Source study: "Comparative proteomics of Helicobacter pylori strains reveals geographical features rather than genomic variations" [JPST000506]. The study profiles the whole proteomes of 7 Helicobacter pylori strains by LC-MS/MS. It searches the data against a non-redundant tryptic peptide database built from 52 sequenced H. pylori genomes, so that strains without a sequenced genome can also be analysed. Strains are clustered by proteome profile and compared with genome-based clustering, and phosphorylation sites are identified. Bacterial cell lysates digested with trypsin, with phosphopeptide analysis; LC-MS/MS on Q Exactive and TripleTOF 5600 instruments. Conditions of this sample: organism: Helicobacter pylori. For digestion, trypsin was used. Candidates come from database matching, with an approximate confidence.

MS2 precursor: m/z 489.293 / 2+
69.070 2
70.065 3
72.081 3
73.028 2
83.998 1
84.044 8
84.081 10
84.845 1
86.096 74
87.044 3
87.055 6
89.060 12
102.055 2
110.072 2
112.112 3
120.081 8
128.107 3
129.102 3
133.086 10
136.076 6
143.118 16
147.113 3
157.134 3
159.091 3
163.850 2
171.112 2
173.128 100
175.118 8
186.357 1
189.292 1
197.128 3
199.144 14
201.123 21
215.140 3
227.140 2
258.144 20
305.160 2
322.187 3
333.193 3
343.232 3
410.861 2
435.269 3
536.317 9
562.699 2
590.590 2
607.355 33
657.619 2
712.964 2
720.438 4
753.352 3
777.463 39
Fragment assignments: 86.096 Imm-L/I, 120.081 Imm-F, 143.118 LG-CO internal, 171.112 LG internal, 173.128 a(2), 175.118 y(1), 197.128 TL-H2O internal, 201.123 b(2), 215.140 TL internal, 258.144 b(3), 305.160 y(2)-NH3, 322.187 y(2), 435.269 y(3), 536.317 y(4), 607.355 y(5), 720.438 y(6), 777.463 y(7)
Ranking:
* SLGIATLFR (firm)
Elemental formula: C45H76N12O12
Theoretical neutral mass: 976.5706 Da
Backbone bonds with an ion: 7 of 8
Measured neutral mass: 976.571 Da